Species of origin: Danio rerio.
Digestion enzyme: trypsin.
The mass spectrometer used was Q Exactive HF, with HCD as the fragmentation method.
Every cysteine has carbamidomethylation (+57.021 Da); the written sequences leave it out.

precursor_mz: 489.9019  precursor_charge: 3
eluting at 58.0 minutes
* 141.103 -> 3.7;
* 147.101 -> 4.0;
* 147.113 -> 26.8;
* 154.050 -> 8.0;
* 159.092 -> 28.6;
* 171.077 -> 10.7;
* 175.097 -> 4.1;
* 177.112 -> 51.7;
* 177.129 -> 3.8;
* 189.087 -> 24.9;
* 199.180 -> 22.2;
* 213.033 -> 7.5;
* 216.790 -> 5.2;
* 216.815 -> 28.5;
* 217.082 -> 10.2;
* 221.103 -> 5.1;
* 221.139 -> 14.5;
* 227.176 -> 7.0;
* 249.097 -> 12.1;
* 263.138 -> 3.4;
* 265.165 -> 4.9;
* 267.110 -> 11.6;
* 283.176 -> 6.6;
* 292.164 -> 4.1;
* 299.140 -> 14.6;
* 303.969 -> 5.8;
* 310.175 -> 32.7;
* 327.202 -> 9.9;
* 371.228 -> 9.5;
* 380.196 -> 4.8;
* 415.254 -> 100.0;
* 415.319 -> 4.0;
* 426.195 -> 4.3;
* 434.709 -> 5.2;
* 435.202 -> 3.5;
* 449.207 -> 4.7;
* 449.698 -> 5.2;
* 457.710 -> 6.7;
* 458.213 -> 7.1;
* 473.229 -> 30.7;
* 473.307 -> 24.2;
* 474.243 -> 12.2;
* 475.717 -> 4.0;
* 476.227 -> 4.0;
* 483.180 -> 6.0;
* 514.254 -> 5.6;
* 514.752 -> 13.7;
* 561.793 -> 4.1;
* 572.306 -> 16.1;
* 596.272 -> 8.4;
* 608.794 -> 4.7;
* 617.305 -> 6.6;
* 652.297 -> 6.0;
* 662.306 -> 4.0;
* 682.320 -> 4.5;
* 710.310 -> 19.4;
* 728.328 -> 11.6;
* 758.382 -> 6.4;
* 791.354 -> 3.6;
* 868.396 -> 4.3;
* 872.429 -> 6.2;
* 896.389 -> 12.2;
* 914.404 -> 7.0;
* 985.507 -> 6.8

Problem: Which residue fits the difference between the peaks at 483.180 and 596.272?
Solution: Here the gap is 113.092, a match for leucine or isoleucine (L/I) with its residue mass of 113.084.

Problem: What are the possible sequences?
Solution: SEEHLNWVYYK
Certainty: high, 99%

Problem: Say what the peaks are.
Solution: y1 147.113, imm W 159.092, a2 189.087, b2 217.082, y2-H2O 292.164, y2 310.175, int EHL 380.196, b4 483.180, y8 2+ 561.793, y4 572.306, b5 596.272, y9-H2O 2+ 617.305, b10-H2O 2+ 652.297, y10-NH3 2+ 682.320, b6 710.310, y5 758.382, a7 868.396, y6 872.429, b7 896.389, y7 985.507

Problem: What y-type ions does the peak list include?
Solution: y1, y2, y4, y5, y6, y7 and y8.